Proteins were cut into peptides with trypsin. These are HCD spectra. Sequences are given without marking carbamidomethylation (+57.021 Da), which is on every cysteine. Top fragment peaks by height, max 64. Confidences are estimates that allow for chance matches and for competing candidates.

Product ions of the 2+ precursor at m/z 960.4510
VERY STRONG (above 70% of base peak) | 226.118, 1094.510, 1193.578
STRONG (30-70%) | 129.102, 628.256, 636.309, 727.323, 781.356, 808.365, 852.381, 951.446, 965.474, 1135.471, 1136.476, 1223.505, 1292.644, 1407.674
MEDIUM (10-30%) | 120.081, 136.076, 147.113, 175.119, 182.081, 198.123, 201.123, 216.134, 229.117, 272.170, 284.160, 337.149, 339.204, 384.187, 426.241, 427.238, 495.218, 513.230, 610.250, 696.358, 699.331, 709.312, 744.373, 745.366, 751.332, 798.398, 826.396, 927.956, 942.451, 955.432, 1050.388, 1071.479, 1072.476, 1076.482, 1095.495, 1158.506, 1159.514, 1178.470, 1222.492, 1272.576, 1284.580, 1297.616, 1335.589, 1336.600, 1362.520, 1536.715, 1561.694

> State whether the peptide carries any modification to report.
Yes, it bears cyclisation to pyroglutamate on the N-terminus.

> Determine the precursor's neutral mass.
1918.887 Da, from (m/z − 1.00728) × 2.

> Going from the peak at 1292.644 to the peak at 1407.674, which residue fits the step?
Here the gap is 115.030, a match for aspartate (D) with its residue mass of 115.027.

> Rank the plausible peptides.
{"(-17.03)-QGSKEDVVELTDANFER": "firm"}

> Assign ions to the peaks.
120.08 (F immonium), 175.12 (y1), 198.12 (internal-SK-H2O), 201.12 (internal-VE-CO), 216.13 (internal-SK), 229.12 (internal-VE), 384.19 (b4), 495.22 (b5-H2O), 513.23 (b5), 610.25 (b6-H2O), 628.26 (b6), 636.31 (y5), 699.33 (a7), 709.31 (b7-H2O), 727.32 (b7), 751.33 (y6), 798.40 (a8), 826.40 (b8), 852.38 (y7), 951.45 (precursor-H2O++), 955.43 (b9), 965.47 (y8), 1094.51 (y9), 1193.58 (y10), 1292.64 (y11), 1407.67 (y12), 1536.72 (y13)